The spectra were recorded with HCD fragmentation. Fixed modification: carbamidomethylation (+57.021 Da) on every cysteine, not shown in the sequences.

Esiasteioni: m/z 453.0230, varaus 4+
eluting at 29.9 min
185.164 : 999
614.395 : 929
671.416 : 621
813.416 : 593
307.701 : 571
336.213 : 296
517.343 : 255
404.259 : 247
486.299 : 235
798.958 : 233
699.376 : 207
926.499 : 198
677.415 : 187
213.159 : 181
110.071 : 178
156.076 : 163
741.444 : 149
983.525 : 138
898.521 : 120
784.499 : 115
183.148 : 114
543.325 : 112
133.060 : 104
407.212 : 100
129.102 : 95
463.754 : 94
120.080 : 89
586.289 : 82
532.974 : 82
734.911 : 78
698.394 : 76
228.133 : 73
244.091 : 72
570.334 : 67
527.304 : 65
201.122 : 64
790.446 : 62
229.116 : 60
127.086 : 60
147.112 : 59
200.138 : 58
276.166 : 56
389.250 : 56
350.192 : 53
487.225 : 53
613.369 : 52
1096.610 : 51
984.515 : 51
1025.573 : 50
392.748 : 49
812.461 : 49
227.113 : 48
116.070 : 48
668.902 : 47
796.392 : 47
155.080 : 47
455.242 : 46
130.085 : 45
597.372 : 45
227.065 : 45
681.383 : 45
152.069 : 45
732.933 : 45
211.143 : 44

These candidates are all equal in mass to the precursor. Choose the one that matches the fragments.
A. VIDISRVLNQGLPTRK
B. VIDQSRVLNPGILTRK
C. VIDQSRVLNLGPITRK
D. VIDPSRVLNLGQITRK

VIDQSRVLNLGPITRK (C). Count of matched b and y ions: 10 for A, 13 for B, 16 for C and 7 for D.

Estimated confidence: almost certain
Peak assignments:
y1 +K: 147.112
y3 +TR: 404.259
y4 +I: 517.343
y5 +P: 614.395
y5++: 307.701
y6 +G: 671.416
y6++: 336.213
y7 +L: 784.499
y12++: 677.415
y13++ +Q: 741.444
y14++ +D: 798.958
y14+++: 532.974
b2 +VI: 213.159
b6: 699.376
b6++: 350.192
b9 +VLN: 1025.573
y1-H2O: 129.102
y1-NH3: 130.085
y5-NH3: 597.372
y12-NH3++: 668.902
y13-NH3++: 732.933
y14-NH3++: 790.446
a2: 185.164
internal-GP-CO: 127.086
internal-GP: 155.080
internal-PI-CO: 183.148
internal-LN-CO: 200.138
internal-ID-CO: 201.122
internal-PI: 211.143
internal-LN: 228.133
internal-ID: 229.116
internal-DQ: 244.091
internal-DQSR: 487.225